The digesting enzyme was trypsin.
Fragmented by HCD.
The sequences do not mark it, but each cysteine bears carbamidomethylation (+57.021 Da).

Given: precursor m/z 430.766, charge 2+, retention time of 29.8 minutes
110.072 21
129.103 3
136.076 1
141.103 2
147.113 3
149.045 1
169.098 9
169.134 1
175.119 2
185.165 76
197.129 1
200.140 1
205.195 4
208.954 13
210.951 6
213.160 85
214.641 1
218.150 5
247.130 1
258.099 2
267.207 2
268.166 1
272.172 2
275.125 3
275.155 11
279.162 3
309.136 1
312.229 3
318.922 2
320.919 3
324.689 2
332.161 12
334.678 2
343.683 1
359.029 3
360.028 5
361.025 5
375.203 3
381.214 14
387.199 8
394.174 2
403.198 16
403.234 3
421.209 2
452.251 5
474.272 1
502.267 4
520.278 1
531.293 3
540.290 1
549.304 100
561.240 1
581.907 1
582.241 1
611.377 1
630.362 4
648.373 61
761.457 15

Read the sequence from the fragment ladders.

The precursor appears at m/z 430.766 with charge 2+; its neutral mass is 859.517 Da.

Reading from the C-terminal end, the y series starts at water plus a proton (19.018):
y1 147.113: +128.095 = K
y2 218.150: +71.037 = A
y3 381.214: +163.064 = Y
y4 452.251: +71.037 = A
y5 549.304: +97.053 = P
y6 648.373: +99.069 = V
y7 761.457: +113.084 = L/I
Gap from the last y ion to MH+: 99.07 = V

b ions read from the N-terminal end; the starting point is a proton (1.007):
b2 213.160: +212.153 = a gap that could be L/I + V
b3 312.229: +99.069 = V

Answer: the peptide is VLVPAYAK, with calculated mass 859.517 Da. Telling L from I takes more than these masses.

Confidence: 99%
Explained peaks:
| m/z | ion |
|---|---|
| 129.103 | y1-H2O |
| 136.076 | imm Y |
| 141.103 | int(PA-CO) |
| 147.113 | y1 |
| 169.098 | int(PA) |
| 169.134 | int(VP-CO) |
| 185.165 | a2 |
| 197.129 | int(VP) |
| 200.140 | y2-H2O |
| 213.160 | b2 |
| 218.150 | y2 |
| 268.166 | int(VPA) |
| 275.155 | y5 2+ |
| 312.229 | b3 |
| 324.689 | y6 2+ |
| 332.161 | int(PAY) |
| 381.214 | y3 |
| 403.198 | int(PAYA) |
| 452.251 | y4 |
| 549.304 | y5 |
| 648.373 | y6 |
| 761.457 | y7 |